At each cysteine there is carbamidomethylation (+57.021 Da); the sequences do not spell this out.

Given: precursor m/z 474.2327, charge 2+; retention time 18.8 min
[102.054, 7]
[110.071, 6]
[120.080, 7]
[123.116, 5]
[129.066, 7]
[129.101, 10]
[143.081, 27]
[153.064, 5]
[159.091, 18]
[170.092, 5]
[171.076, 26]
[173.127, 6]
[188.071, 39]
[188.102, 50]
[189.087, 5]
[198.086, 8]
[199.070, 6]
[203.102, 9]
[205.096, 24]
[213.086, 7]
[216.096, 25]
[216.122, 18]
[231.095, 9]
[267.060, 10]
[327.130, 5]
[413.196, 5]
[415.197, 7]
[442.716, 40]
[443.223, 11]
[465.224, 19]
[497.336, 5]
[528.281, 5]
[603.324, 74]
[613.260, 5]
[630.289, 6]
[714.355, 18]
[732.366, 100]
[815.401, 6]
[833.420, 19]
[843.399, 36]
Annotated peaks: 205.096 (y1 +W); 603.324 (y4 +ERL); 732.366 (y5 +E); 833.420 (y6 +T); 216.096 (b2 +NT); 630.289 (b5 +EER); 714.355 (y5-H2O); 815.401 (y6-H2O); 198.086 (b2-H2O); 199.070 (b2-NH3); 327.130 (b3-H2O); 613.260 (b5-NH3); 188.102 (a2); 465.224 (precursor-H2O 2+); 203.102 (internal TE-CO); 213.086 (internal TE-H2O); 231.095 (internal TE); 528.281 (internal EERL); 102.054 (immonium E); 159.091 (immonium W)
Candidate: NTEERLW
Match confidence: 0.99
Formula: C41H62N12O14; Mass error: +0.0 ppm; Explained intensity: 60%; Backbone bonds with an ion: 5 of 6; Measured neutral mass: 946.451 Da; Specificity: one end was not made by the enzyme

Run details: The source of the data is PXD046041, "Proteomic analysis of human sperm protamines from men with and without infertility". The sample originates from Homo sapiens. Sample conditions: material: sperm; extract: acid-extracted protamines, gel bands of protamine 1 and 2. Digested with chymotrypsin. The peptides were measured on Orbitrap Fusion Lumos.